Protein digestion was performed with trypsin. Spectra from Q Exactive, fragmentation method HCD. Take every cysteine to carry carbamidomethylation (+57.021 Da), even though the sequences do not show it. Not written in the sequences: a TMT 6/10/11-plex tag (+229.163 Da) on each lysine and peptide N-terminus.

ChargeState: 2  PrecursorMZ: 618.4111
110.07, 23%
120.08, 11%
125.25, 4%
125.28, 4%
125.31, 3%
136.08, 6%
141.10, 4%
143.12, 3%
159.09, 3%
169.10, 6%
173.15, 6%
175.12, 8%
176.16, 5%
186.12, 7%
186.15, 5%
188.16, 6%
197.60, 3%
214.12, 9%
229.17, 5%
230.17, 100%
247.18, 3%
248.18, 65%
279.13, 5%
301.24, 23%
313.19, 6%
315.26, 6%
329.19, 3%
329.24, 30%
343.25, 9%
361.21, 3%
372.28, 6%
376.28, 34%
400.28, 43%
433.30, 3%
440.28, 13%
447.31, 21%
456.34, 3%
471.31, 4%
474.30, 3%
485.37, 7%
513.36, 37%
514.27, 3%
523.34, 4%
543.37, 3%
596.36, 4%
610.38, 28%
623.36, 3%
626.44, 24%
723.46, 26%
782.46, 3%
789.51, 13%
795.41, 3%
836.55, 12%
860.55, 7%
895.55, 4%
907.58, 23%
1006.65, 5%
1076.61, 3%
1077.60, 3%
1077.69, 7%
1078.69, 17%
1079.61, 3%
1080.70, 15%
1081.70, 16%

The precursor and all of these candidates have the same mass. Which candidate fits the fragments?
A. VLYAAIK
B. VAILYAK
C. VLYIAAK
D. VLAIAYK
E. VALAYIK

Candidate B.

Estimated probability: 99%
Peak annotations:
whole tag: 230.17
b2: 400.28
b3: 513.36
y1: 376.28
b1: 329.24
y3: 610.38
y4: 723.46
b4: 626.44
a1: 301.24
y6: 907.58
y2: 447.31
b5: 789.51
y5: 836.55
b6: 860.55
a3: 485.37
a2: 372.28
immonium Y: 136.08